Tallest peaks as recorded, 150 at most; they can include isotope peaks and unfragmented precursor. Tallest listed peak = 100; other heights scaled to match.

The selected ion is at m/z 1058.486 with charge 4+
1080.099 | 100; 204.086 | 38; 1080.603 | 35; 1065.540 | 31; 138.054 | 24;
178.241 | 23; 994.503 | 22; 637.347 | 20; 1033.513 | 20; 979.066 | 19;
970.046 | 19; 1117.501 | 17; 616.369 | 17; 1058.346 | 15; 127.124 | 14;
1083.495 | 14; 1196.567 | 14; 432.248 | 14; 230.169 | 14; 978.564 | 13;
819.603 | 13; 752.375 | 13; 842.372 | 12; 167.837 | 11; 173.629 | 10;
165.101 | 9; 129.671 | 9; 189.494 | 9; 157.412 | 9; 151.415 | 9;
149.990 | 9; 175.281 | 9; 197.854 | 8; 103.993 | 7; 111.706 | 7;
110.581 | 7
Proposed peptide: (tmt)-MAAISESNINFC(cam)GSHC(cam)GVSIGEDGPSQMALEDLAMFR, probability 90%
Mods: a TMT 6/10/11-plex tag on the N-terminus, carbamidomethylation on C12 and carbamidomethylation on C16
Chemical formula: C174[13C]4H281N48[15N]O60S5
Calculated monoisotopic mass: 4229.9151 Da
Intensity explained: 31%
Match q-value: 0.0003
Source protein: Transketolase (TKT, A0ABI7YVR3)
Order not fixed by the main ion series: M1-A2, A3-I4, S5-N8, I9-Q27, L30-E31, L33-R37
Marked peaks: reporter 127.12, whole tag 230.17, b2 432.25, b4 616.37, y5 637.35, y6 752.38, y8 994.50, b8 1033.51, y9 1065.54, b19-H2O^2+ 1117.50, y10 1196.57

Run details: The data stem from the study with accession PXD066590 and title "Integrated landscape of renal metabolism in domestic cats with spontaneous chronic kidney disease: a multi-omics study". The sample comes from Felis catus. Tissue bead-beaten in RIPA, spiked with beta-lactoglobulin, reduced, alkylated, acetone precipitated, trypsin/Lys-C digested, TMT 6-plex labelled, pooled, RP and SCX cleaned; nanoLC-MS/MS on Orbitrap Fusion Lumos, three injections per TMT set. Experimental condition: material: kidney cortex. enzyme=trypsin. Mass spectrometer used: Orbitrap Fusion Lumos.